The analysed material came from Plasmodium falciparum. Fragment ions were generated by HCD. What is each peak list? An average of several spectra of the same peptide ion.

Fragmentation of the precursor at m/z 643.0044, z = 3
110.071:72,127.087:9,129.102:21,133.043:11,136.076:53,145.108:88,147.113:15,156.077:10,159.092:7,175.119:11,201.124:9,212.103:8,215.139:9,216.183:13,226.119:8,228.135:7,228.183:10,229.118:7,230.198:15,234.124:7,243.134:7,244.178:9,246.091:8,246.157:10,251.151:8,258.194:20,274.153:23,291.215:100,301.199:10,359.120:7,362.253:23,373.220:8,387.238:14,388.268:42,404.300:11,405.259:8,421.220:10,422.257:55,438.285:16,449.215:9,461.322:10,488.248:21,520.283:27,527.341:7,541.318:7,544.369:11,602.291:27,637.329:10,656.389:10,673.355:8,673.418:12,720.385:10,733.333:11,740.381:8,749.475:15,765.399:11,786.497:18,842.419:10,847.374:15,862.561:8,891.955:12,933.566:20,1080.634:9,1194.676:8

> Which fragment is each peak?
cleaved tag (145.108); a1 (216.183); b1 (244.178); y1 (291.215); EDN internal (359.120); b2 (373.220); y2 (388.268); b3 (488.248); y3-NH3 (527.341); y3 (544.369); b4 (602.291); prec-NH3+++ (637.329); y4-NH3 (656.389); y4 (673.418); y10++ (720.385); b5 (733.333); y5 (786.497); y12++ (842.419); b6 (847.374); y6 (933.566); y7 (1080.634); y8 (1194.676)

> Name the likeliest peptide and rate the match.
[iTRAQ4plex]-VEDNMNFFIERPK[iTRAQ4plex]
ID confidence: 0.99
Competing matches: none found

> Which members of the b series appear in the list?
b1, b2, b3, b4, b5 and b6.

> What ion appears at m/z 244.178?
m/z 244.178 corresponds to b1, i.e. the first residue (V), charge 1+.